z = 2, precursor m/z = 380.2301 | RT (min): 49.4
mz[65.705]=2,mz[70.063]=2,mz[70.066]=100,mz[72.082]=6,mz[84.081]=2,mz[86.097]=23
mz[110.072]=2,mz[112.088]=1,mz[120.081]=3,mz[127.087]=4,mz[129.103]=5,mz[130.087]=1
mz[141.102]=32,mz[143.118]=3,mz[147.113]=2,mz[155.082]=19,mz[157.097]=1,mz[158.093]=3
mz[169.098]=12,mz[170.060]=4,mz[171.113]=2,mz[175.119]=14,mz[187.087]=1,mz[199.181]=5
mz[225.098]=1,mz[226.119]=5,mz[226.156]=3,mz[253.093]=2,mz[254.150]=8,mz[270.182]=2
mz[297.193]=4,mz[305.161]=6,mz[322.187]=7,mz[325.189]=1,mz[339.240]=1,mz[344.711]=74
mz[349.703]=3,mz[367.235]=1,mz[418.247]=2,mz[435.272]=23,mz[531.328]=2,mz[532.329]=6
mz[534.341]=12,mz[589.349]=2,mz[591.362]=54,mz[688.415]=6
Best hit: APGVIFR, almost certain
Monoisotopic mass: 758.4439 Da
Precursor error: +2.3 ppm
Intensity explained: 90%
Bond coverage: 6 of 6
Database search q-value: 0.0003
Measured neutral mass: 758.446 Da
Interpreted peaks: {"imm. P": 70.066, "imm. V": 72.082, "imm. L/I": 86.097, "imm. R-NH3": 112.088, "imm. F": 120.081, "internal-PG-CO": 127.087, "internal-GV-CO": 129.103, "a2": 141.102, "internal-PG": 155.082, "internal-GV": 157.097, "y1-NH3": 158.093, "b2": 169.098, "y1": 175.119, "b3": 226.119, "internal-PGV": 254.150, "internal-GVI": 270.182, "a4": 297.193, "y2-NH3": 305.161, "y2": 322.187, "b4": 325.189, "y6²⁺": 344.711, "internal-PGVI": 367.235, "y3-NH3": 418.247, "y3": 435.272, "y4": 534.341, "y5": 591.362, "y6": 688.415}

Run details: Species: Segatella baroniae B14. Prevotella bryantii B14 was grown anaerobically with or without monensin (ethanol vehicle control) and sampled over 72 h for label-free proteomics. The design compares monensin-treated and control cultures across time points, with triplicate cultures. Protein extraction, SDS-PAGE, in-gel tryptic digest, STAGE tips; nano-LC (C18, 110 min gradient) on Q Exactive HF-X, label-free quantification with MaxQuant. Sample details: strain: B14; material: cells; medium: M2-B. The digestion used trypsin. Fragment ions were generated by HCD.